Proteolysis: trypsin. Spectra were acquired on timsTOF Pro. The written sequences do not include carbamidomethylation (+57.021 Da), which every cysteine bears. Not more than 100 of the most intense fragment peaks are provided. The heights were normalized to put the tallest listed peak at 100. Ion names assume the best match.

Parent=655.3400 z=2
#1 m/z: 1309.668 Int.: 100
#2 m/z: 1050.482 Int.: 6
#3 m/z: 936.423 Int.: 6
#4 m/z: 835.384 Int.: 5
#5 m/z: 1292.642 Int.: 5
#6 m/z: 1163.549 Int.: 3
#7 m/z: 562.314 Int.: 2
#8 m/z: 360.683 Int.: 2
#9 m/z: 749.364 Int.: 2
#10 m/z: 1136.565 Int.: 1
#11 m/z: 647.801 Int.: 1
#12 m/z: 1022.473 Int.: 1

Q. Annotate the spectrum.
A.
* 562.31 = y5
* 835.38 = b6
* 936.42 = b7
* 1163.55 = b9

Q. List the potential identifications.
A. RQNWYSTNIK
Probability correct: 0.99

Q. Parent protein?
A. SusC/RagA family protein (BKM63_00795, A0A1J7BYS0), residues 519 to 528; the same sequence is also encoded elsewhere (other genes: 1).